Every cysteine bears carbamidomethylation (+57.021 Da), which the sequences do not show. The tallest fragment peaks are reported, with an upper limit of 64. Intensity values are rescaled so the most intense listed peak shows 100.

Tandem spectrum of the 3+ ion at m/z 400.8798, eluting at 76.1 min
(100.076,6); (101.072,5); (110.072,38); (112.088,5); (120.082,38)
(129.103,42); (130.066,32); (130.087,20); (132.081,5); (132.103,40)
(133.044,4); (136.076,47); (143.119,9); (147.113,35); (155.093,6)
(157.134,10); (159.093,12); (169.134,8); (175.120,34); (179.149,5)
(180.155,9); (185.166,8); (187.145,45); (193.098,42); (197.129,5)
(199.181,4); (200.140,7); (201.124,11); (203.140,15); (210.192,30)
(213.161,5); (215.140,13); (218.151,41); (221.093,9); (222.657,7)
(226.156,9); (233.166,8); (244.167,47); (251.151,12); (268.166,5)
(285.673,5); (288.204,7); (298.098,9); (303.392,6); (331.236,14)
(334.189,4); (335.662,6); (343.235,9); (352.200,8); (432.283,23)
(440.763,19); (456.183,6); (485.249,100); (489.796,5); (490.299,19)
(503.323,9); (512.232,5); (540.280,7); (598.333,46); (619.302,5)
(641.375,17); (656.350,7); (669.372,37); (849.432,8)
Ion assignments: 187.15 = a2, 129.10 = y1-H2O, 218.15 = y2, 110.07 = H immonium, 147.11 = y1, 432.28 = y4, 130.09 = y1-NH3, 331.24 = y3, 215.14 = b2, 159.09 = W immonium, 201.12 = y2-NH3, 503.32 = y5, 352.20 = b3, 849.43 = y7, 200.14 = y2-H2O, 512.23 = b4, 197.13 = b2-H2O, 133.04 = C(cam) immonium, 334.19 = b3-H2O
What it could be: {"TLHCWATIAK": "confident"}
Elemental formula: C54H85N15O14S
Calculated monoisotopic mass: 1199.6121 Da
Intensity explained: 31%
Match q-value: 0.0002
Source protein: ADP,ATP carrier protein (sesB, Q26365)
Measured neutral mass: 1199.618 Da
Termini: one end was not made by the enzyme

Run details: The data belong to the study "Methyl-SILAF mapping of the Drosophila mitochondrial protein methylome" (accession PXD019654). Sample: Drosophila melanogaster. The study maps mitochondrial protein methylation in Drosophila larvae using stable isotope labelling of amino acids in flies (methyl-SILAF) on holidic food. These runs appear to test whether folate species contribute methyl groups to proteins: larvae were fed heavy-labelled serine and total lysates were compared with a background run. Protein cleavage by trypsin. Fragmentation by HCD.